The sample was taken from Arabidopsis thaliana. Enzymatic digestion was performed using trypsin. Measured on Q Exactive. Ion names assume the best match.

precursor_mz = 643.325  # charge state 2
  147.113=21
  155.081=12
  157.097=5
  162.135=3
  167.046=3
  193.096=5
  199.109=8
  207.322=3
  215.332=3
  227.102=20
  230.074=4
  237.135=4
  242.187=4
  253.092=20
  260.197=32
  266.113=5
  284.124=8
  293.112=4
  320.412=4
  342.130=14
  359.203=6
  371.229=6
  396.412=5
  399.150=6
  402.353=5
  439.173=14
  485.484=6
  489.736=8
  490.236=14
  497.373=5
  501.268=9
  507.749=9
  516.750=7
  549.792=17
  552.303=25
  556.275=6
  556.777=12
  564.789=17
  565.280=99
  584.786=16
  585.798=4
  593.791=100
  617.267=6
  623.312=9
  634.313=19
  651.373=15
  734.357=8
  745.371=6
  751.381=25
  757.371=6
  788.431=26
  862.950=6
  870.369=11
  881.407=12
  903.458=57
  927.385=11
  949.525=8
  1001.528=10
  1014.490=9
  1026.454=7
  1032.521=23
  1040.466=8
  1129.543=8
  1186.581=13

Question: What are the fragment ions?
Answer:
- y(1) +K, 147.113
- y(2) +L, 260.197
- y(4) +YE, 552.303
- y(5) +V, 651.373
- y(6) +H, 788.431
- y(7) +N[+0.9840], 903.458
- y(8)++ +E, 516.750
- y(9) +P, 1129.543
- y(9)++, 565.280
- y(10) +G, 1186.581
- y(10)++, 593.791
- b(2) +VG, 157.097
- b(9), 1026.454
- y(2)-H2O, 242.187
- y(3)-H2O, 371.229
- y(8)-H2O, 1014.490
- y(8)-H2O++, 507.749
- y(9)-H2O++, 556.275
- y(10)-H2O++, 584.786
- b(6)-H2O, 617.267
- internal-GP, 155.081
- internal-PE-CO, 199.109
- internal-PE, 227.102
- internal-HV, 237.135
- internal-N[+0.9840]H, 253.092
- internal-GPE-H2O, 266.113
- internal-GPE, 284.124
- internal-YE, 293.112
- internal-PEN[+0.9840], 342.130
- internal-GPEN[+0.9840], 399.150

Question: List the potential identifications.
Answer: VGPEN[+0.9840]HVYELK
Estimated confidence: 99%

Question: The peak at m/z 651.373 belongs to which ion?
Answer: m/z 651.373 is identified as y(5), representing the last 5 residues (VYELK), charge 1+.

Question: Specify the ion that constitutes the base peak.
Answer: That's y(10)++ at m/z 593.791, in other words the last 10 residues (GPENHVYELK), charge 2+.